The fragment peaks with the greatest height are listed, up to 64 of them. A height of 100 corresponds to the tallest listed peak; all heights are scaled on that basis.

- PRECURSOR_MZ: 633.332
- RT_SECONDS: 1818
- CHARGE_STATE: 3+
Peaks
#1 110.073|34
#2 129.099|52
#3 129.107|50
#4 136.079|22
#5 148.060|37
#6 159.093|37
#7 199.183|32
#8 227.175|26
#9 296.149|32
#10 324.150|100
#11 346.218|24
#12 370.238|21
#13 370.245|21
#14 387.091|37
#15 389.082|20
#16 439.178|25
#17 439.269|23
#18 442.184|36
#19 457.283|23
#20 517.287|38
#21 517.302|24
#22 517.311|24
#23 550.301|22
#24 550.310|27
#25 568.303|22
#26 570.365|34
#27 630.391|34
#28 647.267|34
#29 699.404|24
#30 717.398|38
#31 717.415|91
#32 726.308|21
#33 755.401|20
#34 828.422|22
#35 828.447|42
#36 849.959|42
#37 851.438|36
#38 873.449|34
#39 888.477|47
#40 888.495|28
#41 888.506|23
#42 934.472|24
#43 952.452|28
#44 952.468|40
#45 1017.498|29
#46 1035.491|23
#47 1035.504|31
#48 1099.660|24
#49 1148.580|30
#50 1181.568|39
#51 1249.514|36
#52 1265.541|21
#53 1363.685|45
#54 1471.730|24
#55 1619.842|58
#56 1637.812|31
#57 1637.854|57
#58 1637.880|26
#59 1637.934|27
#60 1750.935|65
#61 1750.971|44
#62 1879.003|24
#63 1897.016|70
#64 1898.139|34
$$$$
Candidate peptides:
1. LLWHWDTTQSLKQLE (almost certain)
Modified residues: none
Chemical formula: C88H132N22O25
Share of listed intensity explained: 37%
Bond coverage: 9 of 14
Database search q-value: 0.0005
Protein: Low affinity immunoglobulin epsilon Fc receptor (FCER2, P06734)
Position in protein: 43-57
Organism: Homo sapiens
Stretches of unproven order: W3-H4, W5-T7, T8-Q9
Identified fragments:
148.060,y1+
517.302,y4+
630.391,y5+
717.415,y6+
227.175,b2+
550.310,b4+
952.468,b7+
1181.568,b9+
755.401,b12++
1637.854,b13+
1750.935,b14+
699.404,y6-H2O+
828.447,y7-NH3+
934.472,b7-H2O+
1035.504,b8-H2O+
1363.685,b11-H2O+
1619.842,b13-H2O+
199.183,a2+
370.245,int. LKQ
110.073,immonium H
159.093,immonium W

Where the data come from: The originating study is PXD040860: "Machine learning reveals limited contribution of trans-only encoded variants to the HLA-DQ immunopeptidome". Species of origin: Homo sapiens. Sample conditions: run type: fraction series; strain: IHW09090; material: HLA-homozygous B lymphoblastoid cells; medium: RPMI with 15% fetal bovine serum and sodium pyruvate; extract: HLA-DQ-bound peptides (SPVL3 antibody affinity eluate); fraction: RP-HPLC fraction 24. Protease digestion: not performed. What were the spectra measured on? TripleTOF 5600.